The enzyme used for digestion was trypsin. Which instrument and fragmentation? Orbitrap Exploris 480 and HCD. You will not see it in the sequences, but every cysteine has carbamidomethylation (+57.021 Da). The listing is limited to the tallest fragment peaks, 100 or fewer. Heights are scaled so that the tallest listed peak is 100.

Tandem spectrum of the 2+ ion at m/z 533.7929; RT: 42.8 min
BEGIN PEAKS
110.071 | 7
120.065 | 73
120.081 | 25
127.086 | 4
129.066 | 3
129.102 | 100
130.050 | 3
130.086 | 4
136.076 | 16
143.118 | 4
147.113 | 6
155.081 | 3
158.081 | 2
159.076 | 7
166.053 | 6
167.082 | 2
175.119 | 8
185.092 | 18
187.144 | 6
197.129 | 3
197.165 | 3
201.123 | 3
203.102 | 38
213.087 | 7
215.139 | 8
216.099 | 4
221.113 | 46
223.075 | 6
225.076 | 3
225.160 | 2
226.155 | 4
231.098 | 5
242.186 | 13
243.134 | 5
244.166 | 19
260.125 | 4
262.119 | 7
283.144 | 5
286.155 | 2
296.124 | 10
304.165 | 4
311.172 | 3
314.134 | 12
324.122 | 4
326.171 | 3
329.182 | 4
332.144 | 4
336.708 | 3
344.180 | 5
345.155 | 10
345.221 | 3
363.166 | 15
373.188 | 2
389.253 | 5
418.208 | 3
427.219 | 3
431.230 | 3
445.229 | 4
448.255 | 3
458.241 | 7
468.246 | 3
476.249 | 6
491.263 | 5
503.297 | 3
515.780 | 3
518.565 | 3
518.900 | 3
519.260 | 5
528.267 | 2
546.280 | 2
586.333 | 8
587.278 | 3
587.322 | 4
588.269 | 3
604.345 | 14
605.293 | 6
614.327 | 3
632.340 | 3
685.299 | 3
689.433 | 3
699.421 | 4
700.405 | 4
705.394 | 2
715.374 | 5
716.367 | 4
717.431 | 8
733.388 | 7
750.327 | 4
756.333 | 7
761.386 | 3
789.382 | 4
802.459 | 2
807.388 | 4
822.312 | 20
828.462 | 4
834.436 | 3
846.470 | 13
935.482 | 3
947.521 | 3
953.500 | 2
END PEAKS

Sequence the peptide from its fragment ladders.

Since the precursor at m/z 533.7929 has charge 2+, its neutral mass is 1065.571 Da.

We read the y series from the C-terminus, starting from water plus a proton (19.018):
y1 120.065: +101.047 = T
y2 221.113: +101.048 = T
y? 953.500: +732.387 = an unassigned stretch
Subtract the last y ion from the whole peptide (MH+): 113.08 = L/I

b ladder as read from the N-terminus, with a proton (1.007) as the base:
b2 242.186: +241.179 = possibly K + L/I (order not shown)
b3 389.253: +147.067 = F
b4 503.297: +114.044 = N
b5 604.345: +101.048 = T
b6 717.431: +113.086 = L/I
b7 846.470: +129.039 = E
b8 947.521: +101.051 = T
The last b ion falls 101.05 short of MH+ minus water, which corresponds to T

The complement of y 953.500 lies 128.10 from b 242.186: K

The peptide matched here is IKFNTLETT; its mass is calculated as 1065.571 Da. These steps cannot tell L from I.

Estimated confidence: confident, 99%
Explained peaks: 120.065: y1, 221.113: y2, 203.102: y2-H2O, 120.081: imm F, 363.166: int FNT, 604.345: b5, 242.186: b2, 846.470: b7, 345.155: int FNT-H2O, 717.431: b6, 586.333: b5-H2O, 476.249: int FNTL, 344.180: int TLE, 389.253: b3, 491.263: int KFNT, 699.421: b6-H2O, 332.144: y3-H2O, 828.462: b7-H2O, 329.182: int NTL, 807.388: y7-H2O, 587.322: b5-NH3, 445.229: y4-H2O, 700.405: b6-NH3, 689.433: a6, 503.297: b4, 935.482: y8-H2O, 326.171: int TLE-H2O, 468.246: y8-H2O 2+, 311.172: int NTL-H2O, 947.521: b8, 225.160: b2-NH3, 546.280: y5-H2O, 953.500: y8